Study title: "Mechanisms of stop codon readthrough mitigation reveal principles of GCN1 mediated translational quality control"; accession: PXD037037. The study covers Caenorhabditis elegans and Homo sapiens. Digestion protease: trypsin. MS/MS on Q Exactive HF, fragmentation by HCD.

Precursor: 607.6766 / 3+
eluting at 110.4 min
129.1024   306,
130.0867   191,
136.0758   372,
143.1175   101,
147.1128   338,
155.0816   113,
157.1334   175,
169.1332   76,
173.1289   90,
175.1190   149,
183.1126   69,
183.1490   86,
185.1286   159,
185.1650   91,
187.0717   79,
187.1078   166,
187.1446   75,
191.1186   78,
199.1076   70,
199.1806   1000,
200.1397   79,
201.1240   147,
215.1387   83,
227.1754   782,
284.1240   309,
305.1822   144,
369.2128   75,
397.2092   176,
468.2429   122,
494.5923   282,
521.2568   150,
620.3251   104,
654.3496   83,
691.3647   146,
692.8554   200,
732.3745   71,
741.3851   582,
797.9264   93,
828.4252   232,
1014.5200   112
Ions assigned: [(147.1128, "y1 +K"), (305.1822, "y3 +GT"), (521.2568, "y5 +SE"), (620.3251, "y6 +V"), (691.3647, "y7 +A"), (828.4252, "y8 +H"), (1014.5200, "y9 +K(cm)"), (692.8554, "y13++"), (741.3851, "y14++ +P"), (494.5923, "y14+++"), (797.9264, "y15++ +L"), (227.1754, "b2 +LI"), (129.1024, "y1-H2O"), (130.0867, "y1-NH3"), (732.3745, "y14-H2O++"), (199.1806, "a2"), (155.0816, "internal PG"), (157.1334, "internal LA-CO"), (185.1286, "internal LA"), (187.0717, "internal GE"), (187.1078, "internal VS"), (284.1240, "internal PGE"), (397.2092, "internal LPGE"), (468.2429, "internal PGELA"), (654.3496, "internal PGELAK(cm)")]
Candidates, best first:
1. LILPGELAK(cm)HAVSEGTK 75%
Neutral mass: 1820.008 Da